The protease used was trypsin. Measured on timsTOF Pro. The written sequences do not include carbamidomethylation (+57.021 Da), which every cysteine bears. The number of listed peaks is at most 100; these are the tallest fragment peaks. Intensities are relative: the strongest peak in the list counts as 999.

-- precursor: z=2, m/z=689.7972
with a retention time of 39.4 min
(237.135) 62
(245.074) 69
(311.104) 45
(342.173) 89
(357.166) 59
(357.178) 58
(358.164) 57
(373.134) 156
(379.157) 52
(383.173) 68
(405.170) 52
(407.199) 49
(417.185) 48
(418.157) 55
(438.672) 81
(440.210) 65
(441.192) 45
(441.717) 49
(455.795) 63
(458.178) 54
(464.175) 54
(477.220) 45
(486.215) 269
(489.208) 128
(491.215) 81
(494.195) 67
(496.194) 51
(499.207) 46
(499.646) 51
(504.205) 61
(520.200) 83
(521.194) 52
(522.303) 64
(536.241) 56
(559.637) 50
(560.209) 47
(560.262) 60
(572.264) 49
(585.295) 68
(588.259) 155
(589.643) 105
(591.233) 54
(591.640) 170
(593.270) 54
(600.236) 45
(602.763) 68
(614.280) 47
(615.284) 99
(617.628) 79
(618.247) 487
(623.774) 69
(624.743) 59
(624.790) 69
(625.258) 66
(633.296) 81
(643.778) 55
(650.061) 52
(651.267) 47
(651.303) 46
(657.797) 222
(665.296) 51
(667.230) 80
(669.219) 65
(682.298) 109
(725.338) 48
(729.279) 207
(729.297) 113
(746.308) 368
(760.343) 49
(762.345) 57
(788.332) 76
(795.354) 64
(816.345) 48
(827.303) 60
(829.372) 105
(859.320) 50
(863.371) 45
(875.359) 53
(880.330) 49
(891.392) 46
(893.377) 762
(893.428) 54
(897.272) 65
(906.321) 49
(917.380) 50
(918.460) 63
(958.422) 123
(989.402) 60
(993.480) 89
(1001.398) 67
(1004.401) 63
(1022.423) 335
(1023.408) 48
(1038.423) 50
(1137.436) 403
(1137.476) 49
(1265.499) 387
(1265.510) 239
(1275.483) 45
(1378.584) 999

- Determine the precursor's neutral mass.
  The calculation (m/z − 1.00728) × 2 returns 1377.580 Da.

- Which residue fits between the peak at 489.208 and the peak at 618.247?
  Gap: 129.039 | Match: glutamate (E) | Residue mass: 129.043

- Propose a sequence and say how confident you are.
  IGADEFQEM[Oxidation]VHS
Posterior probability: 99%

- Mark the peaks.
  342.173	y3
489.208	y4
618.247	y5
746.308	y6
893.377	y7
1022.423	y8
1137.436	y9
1265.510	y11
357.178	b4
486.215	b5
633.296	b6
600.236	y5-H2O
729.279	y6-NH3
829.372	y7-CH4SO
875.359	y7-H2O
438.672	y7-NH3++
958.422	y8-CH4SO
1004.401	y8-H2O
560.209	y9-H2O++
624.743	y11-NH3++
615.284	b6-H2O
657.797	p-CH4SO++
1378.584	p
373.134	internal GADE
405.170	internal EFQ
504.205	internal QEM[Oxidation]V
520.200	internal DEFQ

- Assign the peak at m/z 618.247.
  The ion observed at m/z 618.247 is y5. It represents the last 5 residues (EMVHS), charge 1+.

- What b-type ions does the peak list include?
  b4, b5 and b6.

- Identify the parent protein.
  Parvalbumin (OCM, G3MZH8), residues 98 to 109.